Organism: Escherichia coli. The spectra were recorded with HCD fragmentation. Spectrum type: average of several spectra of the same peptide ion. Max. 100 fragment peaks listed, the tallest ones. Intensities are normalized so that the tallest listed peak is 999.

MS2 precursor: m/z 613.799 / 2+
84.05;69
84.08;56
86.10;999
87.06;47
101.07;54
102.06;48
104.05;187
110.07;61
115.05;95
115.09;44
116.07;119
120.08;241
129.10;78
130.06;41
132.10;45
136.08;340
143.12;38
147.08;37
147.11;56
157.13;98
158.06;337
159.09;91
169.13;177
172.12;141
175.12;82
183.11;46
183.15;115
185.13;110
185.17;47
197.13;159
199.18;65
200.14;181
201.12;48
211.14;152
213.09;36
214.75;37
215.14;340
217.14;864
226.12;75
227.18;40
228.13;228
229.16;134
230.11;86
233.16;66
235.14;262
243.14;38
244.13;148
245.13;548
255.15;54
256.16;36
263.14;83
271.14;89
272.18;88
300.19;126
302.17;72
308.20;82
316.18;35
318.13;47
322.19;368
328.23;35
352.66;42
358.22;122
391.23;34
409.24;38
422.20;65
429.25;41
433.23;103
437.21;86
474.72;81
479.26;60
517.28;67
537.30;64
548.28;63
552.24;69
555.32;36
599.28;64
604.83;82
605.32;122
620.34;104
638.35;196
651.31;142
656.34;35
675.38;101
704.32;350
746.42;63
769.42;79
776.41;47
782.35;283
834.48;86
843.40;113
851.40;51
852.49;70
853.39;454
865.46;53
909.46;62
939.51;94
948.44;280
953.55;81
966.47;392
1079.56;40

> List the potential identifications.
{"M(ox)LLAMVDDFR": "95%"}

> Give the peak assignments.
86.10: imm. L/I, 104.05: imm. M, 120.08: imm. F, 175.12: y1, 197.13: b2-CH4SO, 322.19: y2, 429.25: int(LLAM), 437.21: y3, 552.24: y4, 651.31: y5, 782.35: y6, 853.39: y7, 966.47: y8, 1079.56: y9